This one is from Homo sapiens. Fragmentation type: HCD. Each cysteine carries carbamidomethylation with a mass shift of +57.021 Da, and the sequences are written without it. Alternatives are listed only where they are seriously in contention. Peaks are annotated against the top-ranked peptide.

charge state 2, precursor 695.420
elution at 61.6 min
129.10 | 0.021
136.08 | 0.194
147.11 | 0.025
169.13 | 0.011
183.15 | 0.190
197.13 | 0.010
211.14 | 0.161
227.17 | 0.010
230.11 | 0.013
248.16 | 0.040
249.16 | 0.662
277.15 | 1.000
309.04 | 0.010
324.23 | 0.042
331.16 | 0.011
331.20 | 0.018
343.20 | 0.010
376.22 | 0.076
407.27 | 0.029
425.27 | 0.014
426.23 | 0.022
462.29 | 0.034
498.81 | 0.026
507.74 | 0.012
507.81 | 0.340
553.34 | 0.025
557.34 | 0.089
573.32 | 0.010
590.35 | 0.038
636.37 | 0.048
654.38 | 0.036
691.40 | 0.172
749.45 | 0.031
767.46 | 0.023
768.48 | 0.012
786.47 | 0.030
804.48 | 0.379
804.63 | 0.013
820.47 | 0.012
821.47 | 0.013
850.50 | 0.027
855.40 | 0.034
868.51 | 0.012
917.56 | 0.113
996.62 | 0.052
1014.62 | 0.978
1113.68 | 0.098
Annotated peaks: {"y(1)+ +K": 147.11, "y(2)+ +T": 248.16, "y(4)+ +TL": 462.29, "y(5)+ +Q": 590.35, "y(6)+ +T": 691.40, "y(7)+ +L": 804.48, "y(8)+ +I": 917.56, "y(9)+ +P": 1014.62, "y(9)++": 507.81, "y(10)+ +V": 1113.68, "y(10)++": 557.34, "b(2)+ +YL": 277.15, "b(3)+ +V": 376.22, "y(1)-H2O+": 129.10, "y(5)-NH3+": 573.32, "y(7)-H2O+": 786.47, "y(9)-H2O++": 498.81, "a(2)+": 249.16, "int(VP-CO)": 169.13, "int(PI-CO)": 183.15, "int(VP)": 197.13, "int(PI)": 211.14, "int(IL)": 227.17, "int(TQ)": 230.11, "int(PIL)": 324.23, "int(TQT)": 331.16, "int(LTQ)": 343.20, "int(PILT)": 425.27, "int(PILTQ)": 553.34, "int(PILTQT)": 654.38, "imm. Y": 136.08}
Peptide call: YLVPILTQTLTK
Reliability: near certain
Could also be: -
Modified residues: none | Calculated monoisotopic mass: 1388.8279 Da | Share of listed intensity explained: 93% | Organism: Homo sapiens